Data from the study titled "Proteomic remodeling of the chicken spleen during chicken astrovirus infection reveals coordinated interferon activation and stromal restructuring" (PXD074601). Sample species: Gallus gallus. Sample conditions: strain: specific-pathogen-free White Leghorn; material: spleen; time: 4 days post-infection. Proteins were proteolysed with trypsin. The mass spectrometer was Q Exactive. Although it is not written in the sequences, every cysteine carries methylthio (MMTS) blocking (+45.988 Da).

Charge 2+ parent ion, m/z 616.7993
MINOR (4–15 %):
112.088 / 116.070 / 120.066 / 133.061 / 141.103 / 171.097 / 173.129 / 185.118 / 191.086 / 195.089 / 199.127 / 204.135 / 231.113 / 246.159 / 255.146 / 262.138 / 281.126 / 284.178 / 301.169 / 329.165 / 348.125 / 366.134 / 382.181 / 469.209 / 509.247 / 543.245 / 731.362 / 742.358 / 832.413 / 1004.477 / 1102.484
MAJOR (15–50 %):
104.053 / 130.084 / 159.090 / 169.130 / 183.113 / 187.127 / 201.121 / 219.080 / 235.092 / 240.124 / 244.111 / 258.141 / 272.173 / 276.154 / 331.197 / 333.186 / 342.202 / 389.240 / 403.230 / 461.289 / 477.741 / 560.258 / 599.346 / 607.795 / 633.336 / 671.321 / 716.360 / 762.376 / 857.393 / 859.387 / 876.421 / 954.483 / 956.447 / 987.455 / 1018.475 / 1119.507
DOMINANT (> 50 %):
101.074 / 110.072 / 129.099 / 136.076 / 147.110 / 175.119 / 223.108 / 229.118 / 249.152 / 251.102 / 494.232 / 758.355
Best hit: LDQNEGDKWK
Estimated probability: 99%
Not ruled out: n/a
Share of listed intensity explained: 29%
Backbone bonds with an ion: 8 of 9
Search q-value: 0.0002
Species: Gallus gallus
Measured neutral mass: 1231.584 Da
Order not shown by the fragments: G6-D7
Fragment annotation: 147.11 is y1 | 333.19 is y2 | 461.29 is y3 | 633.34 is y5 | 762.38 is y6 | 876.42 is y7 | 1004.48 is y8 | 1119.51 is y9 | 560.26 is y9^2 | 229.12 is b2 | 130.08 is y1-17 | 859.39 is y7-17 | 987.46 is y8-17 | 494.23 is y8-17^2 | 1102.48 is y9-17 | 201.12 is a2 | 607.80 is precursor-18^2 | 159.09 is imm W